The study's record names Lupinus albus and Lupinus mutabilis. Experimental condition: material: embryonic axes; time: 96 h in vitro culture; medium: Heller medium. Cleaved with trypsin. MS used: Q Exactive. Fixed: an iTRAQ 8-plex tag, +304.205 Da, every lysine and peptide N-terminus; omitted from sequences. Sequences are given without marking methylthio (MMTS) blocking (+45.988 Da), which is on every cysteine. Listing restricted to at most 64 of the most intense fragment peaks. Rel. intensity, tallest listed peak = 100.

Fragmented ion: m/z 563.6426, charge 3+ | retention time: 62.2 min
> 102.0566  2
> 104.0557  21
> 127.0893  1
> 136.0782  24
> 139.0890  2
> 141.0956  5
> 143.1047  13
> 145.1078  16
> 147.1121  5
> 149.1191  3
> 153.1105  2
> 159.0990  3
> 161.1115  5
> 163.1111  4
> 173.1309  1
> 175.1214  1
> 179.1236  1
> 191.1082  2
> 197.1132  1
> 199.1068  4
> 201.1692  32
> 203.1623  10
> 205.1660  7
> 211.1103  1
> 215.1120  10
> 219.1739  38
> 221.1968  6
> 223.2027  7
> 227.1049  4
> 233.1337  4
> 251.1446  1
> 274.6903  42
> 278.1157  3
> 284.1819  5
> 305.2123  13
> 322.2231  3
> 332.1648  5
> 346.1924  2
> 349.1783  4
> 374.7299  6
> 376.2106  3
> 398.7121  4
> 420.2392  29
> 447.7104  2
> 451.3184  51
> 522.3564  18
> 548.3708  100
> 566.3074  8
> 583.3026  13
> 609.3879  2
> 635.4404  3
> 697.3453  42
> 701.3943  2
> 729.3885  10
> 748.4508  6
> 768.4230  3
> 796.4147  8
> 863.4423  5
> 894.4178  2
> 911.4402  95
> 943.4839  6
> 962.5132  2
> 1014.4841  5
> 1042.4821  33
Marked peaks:
* 136.0782 = immonium Y
* 274.6903 = y(2)++
* 278.1157 = int(YN)
* 305.2123 = tag ion
* 420.2392 = b(1)
* 451.3184 = y(1)
* 548.3708 = y(2)
* 583.3026 = b(2)
* 697.3453 = b(3)
* 768.4230 = a(4)
* 796.4147 = b(4)
* 894.4178 = b(5)-NH3
* 911.4402 = b(5)
* 1014.4841 = a(6)
* 1042.4821 = b(6)
First choice: DYNVDMVPK
Reliability: 0.99
Alternatives: none in contention
Modifications: only the fixed ones | Calculated monoisotopic mass: 1687.9065 Da | Explained intensity: 60% | Neutral mass: 1687.906 Da | Stretches of unproven order: none